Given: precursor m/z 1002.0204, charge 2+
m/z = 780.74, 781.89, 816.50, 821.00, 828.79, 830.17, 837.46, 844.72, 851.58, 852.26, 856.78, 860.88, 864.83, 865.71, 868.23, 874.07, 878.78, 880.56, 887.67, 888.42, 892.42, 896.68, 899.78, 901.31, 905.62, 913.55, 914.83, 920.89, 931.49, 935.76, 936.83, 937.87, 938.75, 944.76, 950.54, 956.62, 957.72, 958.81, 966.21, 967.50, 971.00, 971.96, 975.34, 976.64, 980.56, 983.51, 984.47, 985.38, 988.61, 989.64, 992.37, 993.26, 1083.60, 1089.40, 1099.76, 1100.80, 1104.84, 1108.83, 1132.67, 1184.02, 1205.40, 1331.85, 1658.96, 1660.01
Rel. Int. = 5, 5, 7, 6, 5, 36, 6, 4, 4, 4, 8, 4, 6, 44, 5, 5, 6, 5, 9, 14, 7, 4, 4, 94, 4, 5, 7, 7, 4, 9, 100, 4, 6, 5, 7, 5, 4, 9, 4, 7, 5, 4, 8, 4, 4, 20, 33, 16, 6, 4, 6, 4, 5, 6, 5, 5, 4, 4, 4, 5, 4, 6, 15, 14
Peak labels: b8 816.50, b9 887.67, b13 1331.85, b16 1658.96, y10-H2O 983.51, b10-H2O 984.47, b10-H2O M+1 985.38, b16 M+1 1660.01
Interpretation: AQLLGEGFADESLDLVAAAL
Estimated probability: 60%
Also possible: none of these (prob. 40%)

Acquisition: Derived from Homo sapiens. Experimental condition: strain: HEK293T; material: cells; treatment: bait: MALAT1-targeting guide RNA; method: CARPID proximity labelling, LC-MS/MS. For digestion, trypsin was used. The fragment scans are low resolution (about ±0.5 m/z).